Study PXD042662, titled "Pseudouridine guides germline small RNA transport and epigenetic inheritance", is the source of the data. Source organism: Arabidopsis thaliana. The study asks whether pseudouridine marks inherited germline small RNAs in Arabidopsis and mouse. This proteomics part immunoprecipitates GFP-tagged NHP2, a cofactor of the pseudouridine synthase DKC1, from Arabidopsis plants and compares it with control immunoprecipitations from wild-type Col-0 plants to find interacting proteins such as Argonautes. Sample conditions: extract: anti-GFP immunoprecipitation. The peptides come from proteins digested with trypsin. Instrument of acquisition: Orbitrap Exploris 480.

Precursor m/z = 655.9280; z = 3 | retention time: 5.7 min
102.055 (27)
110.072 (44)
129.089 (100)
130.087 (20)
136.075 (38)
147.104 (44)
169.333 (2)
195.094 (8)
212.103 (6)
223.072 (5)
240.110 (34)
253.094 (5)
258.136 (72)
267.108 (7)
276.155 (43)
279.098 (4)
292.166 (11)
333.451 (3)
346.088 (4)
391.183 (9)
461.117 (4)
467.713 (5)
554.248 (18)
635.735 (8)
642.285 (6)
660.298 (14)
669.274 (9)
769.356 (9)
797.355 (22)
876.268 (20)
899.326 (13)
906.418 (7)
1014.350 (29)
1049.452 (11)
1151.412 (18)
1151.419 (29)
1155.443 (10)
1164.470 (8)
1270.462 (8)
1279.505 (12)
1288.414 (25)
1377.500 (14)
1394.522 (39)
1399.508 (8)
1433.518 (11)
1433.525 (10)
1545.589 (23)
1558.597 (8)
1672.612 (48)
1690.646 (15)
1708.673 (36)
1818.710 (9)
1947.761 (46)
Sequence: EQYKEHHDDDDYDEK (confidence 0.99)
Modified residues: none | Chemical formula: C82H112N22O35 | Mass error: -2.0 ppm | Precursor neutral mass: 1964.762 Da
What each peak is:
102.055 (27) <a1>
110.072 (44) <immonium H>
129.089 (100) <unassigned>
130.087 (20) <y1-NH3>
136.075 (38) <immonium Y>
147.104 (44) <unassigned>
169.333 (2) <unassigned>
195.094 (8) <unassigned>
212.103 (6) <unassigned>
223.072 (5) <unassigned>
240.110 (34) <unassigned>
253.094 (5) <HD internal>
258.136 (72) <unassigned>
267.108 (7) <EH internal>
276.155 (43) <y2>
279.098 (4) <DY internal>
292.166 (11) <YK internal>
333.451 (3) <unassigned>
346.088 (4) <DDD internal>
391.183 (9) <y3>
461.117 (4) <DDDD internal>
467.713 (5) <b7-H2O++>
554.248 (18) <y4>
635.735 (8) <y10-H2O++>
642.285 (6) <unassigned>
660.298 (14) <b5-H2O>
669.274 (9) <y5>
769.356 (9) <unassigned>
797.355 (22) <b6-H2O>
876.268 (20) <unassigned>
899.326 (13) <y7>
906.418 (7) <unassigned>
1014.350 (29) <y8>
1049.452 (11) <b8-H2O>
1151.412 (18) <y9>
1151.419 (29) <unassigned>
1155.443 (10) <unassigned>
1164.470 (8) <b9-H2O>
1270.462 (8) <y10-H2O>
1279.505 (12) <b10-H2O>
1288.414 (25) <unassigned>
1377.500 (14) <unassigned>
1394.522 (39) <b11-H2O>
1399.508 (8) <y11-H2O>
1433.518 (11) <unassigned>
1433.525 (10) <unassigned>
1545.589 (23) <unassigned>
1558.597 (8) <unassigned>
1672.612 (48) <b13-H2O>
1690.646 (15) <b13>
1708.673 (36) <y13>
1818.710 (9) <y14-H2O>
1947.761 (46) <unassigned>